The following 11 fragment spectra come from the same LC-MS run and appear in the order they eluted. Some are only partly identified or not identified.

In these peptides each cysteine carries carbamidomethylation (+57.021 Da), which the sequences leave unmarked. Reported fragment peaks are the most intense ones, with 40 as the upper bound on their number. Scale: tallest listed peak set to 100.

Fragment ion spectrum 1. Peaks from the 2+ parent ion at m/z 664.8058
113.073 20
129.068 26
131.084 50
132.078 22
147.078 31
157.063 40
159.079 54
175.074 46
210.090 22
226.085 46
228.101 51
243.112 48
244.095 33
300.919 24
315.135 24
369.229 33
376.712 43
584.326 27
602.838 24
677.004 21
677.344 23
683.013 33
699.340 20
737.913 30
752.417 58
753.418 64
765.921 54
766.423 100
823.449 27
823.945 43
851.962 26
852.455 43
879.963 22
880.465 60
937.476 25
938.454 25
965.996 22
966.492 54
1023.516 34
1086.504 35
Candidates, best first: {"NQMQQSYQSSK": "low"}
Ions assigned:
b2 243.112
b2-NH3 226.085
y9 1086.504
y6 699.340

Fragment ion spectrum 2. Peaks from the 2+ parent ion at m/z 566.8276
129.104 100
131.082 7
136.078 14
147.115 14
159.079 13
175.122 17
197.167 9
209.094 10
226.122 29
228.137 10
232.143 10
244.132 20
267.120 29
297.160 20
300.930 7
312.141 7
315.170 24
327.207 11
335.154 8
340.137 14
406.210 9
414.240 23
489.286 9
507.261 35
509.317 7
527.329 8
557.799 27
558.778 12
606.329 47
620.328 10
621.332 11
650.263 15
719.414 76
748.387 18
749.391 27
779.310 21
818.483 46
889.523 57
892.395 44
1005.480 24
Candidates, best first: {"DKAVIVTGSSR": "very high"}
PTMs: none | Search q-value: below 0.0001 | Taxon: Carnobacterium divergens
Ions assigned:
y7 719.414
y9 889.523
y6 606.329
y8 818.483
y5 507.261
b2-H2O 226.122
b3 315.170
b4 414.240
b2 244.132
b3-H2O 297.160
y1 175.122
internal TG 159.079
y4 406.210
b5 527.329
b5-H2O 509.317
internal TG-CO 131.082
Looks chimeric with: KLLEGEECR, 2+, precursor 567.29. Ions: y2 335.154, y5 650.263, y6 779.310, y7 892.395, y8 1005.480

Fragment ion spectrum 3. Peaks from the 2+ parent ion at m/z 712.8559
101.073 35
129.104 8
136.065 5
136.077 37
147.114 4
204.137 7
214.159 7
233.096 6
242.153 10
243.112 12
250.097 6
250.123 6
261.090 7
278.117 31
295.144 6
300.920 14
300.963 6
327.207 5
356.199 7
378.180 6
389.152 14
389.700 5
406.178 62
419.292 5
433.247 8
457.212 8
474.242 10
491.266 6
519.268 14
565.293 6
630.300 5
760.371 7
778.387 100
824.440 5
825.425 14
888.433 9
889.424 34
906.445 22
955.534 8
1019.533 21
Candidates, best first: {"YNQIQPTM(+15.99)TQGK": "very high"}
PTMs: oxidation on M8 | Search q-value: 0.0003 | Taxon: Carnobacterium divergens
Ions assigned:
y7 778.387
b3 406.178
imm Y 136.077
imm Q 101.073
y8-NH3 889.424
b2 278.117
y8 906.445
y9 1019.533
b4 519.268
b3-NH3 389.152
internal NQ 243.112
internal QI 242.153
y8-H2O 888.433
y9-CH4SO 955.534
y4 433.247
y1-H2O 129.104
internal QI-CO 214.159
b2-NH3 261.090
y2 204.137
y7-H2O 760.371
internal NQI 356.199
y10-H2O 2+ 565.293
a2 250.123
a4 491.266
a3 378.180
b5-NH3 630.300
y7 2+ 389.700
y1 147.114

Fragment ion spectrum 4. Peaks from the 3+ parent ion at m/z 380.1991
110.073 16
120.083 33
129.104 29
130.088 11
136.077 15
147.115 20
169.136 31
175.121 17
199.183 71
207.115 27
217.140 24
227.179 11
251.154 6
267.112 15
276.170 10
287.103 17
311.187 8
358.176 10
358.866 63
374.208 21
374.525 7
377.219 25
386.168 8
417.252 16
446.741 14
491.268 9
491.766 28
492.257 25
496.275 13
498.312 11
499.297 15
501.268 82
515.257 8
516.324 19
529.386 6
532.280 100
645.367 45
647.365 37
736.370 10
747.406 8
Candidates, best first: {"M(+15.99)VRPFDTTR": "high"}
PTMs: oxidation on M1 | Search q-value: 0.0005
Ions assigned:
precursor-CH4SO 3+ 358.866
imm F 120.083
y3 377.219
y1 175.121
y7 2+ 446.741
y8 2+ 496.275
y6 736.370
y2 276.170
precursor-NH3 3+ 374.525

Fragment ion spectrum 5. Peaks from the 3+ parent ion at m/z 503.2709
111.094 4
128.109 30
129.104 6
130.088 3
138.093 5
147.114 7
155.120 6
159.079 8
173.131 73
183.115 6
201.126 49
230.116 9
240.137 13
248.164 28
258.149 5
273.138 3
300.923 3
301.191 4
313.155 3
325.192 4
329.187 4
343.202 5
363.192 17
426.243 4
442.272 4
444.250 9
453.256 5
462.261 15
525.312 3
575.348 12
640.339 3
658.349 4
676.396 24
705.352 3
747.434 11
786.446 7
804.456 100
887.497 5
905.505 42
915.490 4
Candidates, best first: {"KAEVVQSDSVFNGK": "low"}
Ions assigned:
b7-NH3 2+ 363.192
y1 147.114
y1-H2O 129.104
b2-NH3 183.115
a3 301.191
b3 329.187
y1-NH3 130.088

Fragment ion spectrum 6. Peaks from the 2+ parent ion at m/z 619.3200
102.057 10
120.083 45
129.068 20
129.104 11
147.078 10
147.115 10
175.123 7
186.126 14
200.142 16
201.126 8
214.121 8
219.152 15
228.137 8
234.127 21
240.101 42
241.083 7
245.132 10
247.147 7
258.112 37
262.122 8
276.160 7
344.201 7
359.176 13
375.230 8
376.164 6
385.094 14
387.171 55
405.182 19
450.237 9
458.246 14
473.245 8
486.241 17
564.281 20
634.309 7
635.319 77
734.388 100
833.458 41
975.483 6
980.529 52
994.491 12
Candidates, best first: {"EQFVVANSSTR": "very high"}
PTMs: none | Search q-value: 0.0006 | Taxon: Carnobacterium divergens
Ions assigned:
y7 734.388
y6 635.319
b3-H2O 387.171
y9 980.529
imm F 120.083
b2-H2O 240.101
y8 833.458
b2 258.112
y5 564.281
b3 405.182
b4-H2O 486.241
internal FV-CO 219.152
a1 102.057
y4 450.237
b2-NH3 241.083
y1 175.123
internal FV 247.147

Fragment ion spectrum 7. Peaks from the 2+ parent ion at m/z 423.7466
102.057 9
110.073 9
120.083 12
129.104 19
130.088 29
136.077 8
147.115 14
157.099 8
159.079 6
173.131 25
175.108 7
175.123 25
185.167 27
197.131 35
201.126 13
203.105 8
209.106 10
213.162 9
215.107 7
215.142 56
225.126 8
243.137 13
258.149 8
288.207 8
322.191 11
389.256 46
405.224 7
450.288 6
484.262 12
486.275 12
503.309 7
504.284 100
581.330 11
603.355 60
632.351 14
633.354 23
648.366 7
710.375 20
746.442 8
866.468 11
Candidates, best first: {"ELVDTLR picked at isotope +1": "moderate"}
Ions assigned:
y4 504.284
y5 603.355
a2 215.142
y3 389.256
internal LV-CO 185.167
y1 175.123
b2 243.137
y4-H2O 486.275
a1 102.057
internal LV 213.162
b2-H2O 225.126
y2 288.207
internal VD 215.107

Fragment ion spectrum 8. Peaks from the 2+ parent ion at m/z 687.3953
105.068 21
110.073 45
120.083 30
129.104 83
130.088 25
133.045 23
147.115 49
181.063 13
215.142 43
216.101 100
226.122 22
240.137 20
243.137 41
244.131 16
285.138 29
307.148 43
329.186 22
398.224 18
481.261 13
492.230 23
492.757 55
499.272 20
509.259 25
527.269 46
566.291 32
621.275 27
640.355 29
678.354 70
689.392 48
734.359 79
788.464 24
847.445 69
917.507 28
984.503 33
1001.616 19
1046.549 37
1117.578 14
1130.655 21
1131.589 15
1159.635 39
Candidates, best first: {"DKEGVNTLVASLK": "high"}
PTMs: none | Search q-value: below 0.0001 | Taxon: Carnobacterium divergens
Ions assigned:
y1 147.115
y1-NH3 130.088
b2-H2O 226.122
y11 1130.655
y10 1001.616
b2 244.131

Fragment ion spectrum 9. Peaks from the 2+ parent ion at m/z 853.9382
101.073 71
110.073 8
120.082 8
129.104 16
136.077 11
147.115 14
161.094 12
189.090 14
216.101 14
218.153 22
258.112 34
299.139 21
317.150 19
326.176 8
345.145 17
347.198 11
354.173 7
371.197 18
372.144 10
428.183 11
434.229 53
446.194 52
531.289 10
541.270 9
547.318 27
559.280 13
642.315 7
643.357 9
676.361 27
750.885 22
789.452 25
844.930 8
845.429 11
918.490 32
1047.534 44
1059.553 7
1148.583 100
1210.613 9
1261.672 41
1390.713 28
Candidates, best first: {"TSQELTEELEISEAK": "high"}
PTMs: none | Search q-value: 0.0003 | Taxon: Carnobacterium divergens
Ions assigned:
y10 1148.583
imm Q 101.073
y4 434.229
b4 446.194
y9 1047.534
y11 1261.672
internal QE 258.112
y8 918.490
y12 1390.713
y5 547.318
y6 676.361
y7 789.452
y2 218.153
y13-H2O 2+ 750.885
b3-H2O 299.139
b3 317.150
internal QEL 371.197
internal SQE 345.145
y1-H2O 129.104
y1 147.115
internal SQ 216.101
b2 189.090
b5 559.280
a2 161.094
b4-H2O 428.183
precursor-H2O 2+ 13C 845.429
y3 347.198
a5 531.289
b5-H2O 541.270
precursor-H2O 2+ 844.930
b6-H2O 642.315

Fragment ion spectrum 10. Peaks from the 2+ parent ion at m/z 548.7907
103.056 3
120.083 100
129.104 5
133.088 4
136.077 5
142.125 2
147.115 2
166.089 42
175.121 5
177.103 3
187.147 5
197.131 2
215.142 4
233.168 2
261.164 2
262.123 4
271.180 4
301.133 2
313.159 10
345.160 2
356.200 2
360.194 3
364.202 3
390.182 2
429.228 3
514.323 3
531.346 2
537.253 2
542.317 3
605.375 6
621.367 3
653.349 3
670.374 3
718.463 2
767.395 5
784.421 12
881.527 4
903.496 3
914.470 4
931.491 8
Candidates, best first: {"KWNIQGGFF": "very high"}
PTMs: none | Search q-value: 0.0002
Ions assigned:
imm F 120.083
y1 166.089
b7 784.421
y2 313.159
b8 931.491
b7-NH3 767.395
internal GGF 262.123
b8-NH3 914.470
b4 542.317
b5 670.374
a4 514.323
a8 903.496
b6 2+ 364.202
b5-NH3 653.349
b3 429.228
internal QGGF 390.182
internal WN 301.133
internal NIQ 356.200

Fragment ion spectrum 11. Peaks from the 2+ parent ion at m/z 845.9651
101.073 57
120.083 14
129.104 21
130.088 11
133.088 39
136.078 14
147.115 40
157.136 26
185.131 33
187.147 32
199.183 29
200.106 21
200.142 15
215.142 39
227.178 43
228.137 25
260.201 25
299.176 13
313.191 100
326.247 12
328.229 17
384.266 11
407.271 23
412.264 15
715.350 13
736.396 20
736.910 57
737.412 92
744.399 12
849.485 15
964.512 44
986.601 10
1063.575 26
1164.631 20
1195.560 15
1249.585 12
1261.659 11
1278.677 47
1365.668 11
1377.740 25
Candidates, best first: {"ILVAVDGSEEAELAFK": "high"}
PTMs: none | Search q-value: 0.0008
Ions assigned:
b2 227.178
y1 147.115
a2 199.183
y1-H2O 129.104
y11 1195.560
imm F 120.083
b3 326.247
y1-NH3 130.088
y13 1365.668

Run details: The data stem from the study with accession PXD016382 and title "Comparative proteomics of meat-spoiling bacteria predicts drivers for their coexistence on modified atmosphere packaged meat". Conditions of this sample: material: bacterial cells; medium: meat simulation medium; time: exponential growth phase. Cleavage enzyme: trypsin. Fragment spectra were generated by HCD and measured on Q Exactive HF-X.